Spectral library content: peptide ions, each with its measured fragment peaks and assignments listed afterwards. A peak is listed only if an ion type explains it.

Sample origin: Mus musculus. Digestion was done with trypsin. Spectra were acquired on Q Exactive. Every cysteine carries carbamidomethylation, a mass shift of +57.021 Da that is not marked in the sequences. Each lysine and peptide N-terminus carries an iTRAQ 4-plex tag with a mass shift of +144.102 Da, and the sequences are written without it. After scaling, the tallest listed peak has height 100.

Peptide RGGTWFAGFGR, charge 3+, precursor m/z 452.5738
120.081 <100> "F immonium"
145.108 <7> "cleaved tag"
158.092 <14> "y1-NH3"
159.092 <49> "W immonium"
175.119 <28> "y1"
215.114 <15> "y2-NH3"
232.140 <9> "y2"
351.693 <10> "b5²⁺"
362.182 <7> "y3-NH3"
379.209 <8> "y3"
419.204 <6> "y4-NH3"
436.230 <44> "y4"
488.306 <13> "a4"
498.291 <17> "b4-H2O"
507.267 <55> "y5"
516.301 <12> "b4"
654.336 <18> "y6"
674.386 <34> "a5"
702.381 <19> "b5"
Probability: 0.99